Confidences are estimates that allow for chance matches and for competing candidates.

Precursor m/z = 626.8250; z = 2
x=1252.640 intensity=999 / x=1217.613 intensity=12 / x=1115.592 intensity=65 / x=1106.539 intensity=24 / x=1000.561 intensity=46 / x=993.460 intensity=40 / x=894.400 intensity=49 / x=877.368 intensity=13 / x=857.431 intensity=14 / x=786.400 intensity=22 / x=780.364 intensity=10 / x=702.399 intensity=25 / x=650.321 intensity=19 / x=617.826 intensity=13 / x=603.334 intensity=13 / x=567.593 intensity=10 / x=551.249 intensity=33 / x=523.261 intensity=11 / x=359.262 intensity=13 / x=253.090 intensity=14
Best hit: HDANLVEDVLK
Estimated confidence: 99%
Theoretical neutral mass: 1251.6459 Da; Precursor mass error: -8.4 ppm; Intensity explained: 95%; Bond coverage: 7 of 10; Protein: Zn-dependent exopeptidase (PDIGIT_LOCUS15727, A0A9W4UVA9); Protein positions: 129-139; Organism: Periconia digitata; Precursor neutral mass: 1251.635 Da; Residues the ladder does not order: A3-L5, E7-D8
Fragment assignments:
x=1252.640 intensity=999 id=parent / x=1217.613 intensity=12 id=? / x=1115.592 intensity=65 id=y10 / x=1106.539 intensity=24 id=b10 / x=1000.561 intensity=46 id=y9 / x=993.460 intensity=40 id=b9 / x=894.400 intensity=49 id=b8 / x=877.368 intensity=13 id=b8-17 / x=857.431 intensity=14 id=? / x=786.400 intensity=22 id=? / x=780.364 intensity=10 id=? / x=702.399 intensity=25 id=y6 / x=650.321 intensity=19 id=b6 / x=617.826 intensity=13 id=parent-18(2+) / x=603.334 intensity=13 id=y5 / x=567.593 intensity=10 id=? / x=551.249 intensity=33 id=b5 / x=523.261 intensity=11 id=a5 / x=359.262 intensity=13 id=y3 / x=253.090 intensity=14 id=b2

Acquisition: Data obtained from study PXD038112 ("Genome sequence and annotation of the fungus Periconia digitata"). The sample was obtained from Periconia digitata. Experimental condition: strain: Y3 (CNCM I-4278); material: mycelium. Proteolytic enzyme: trypsin. Instrument: timsTOF Pro.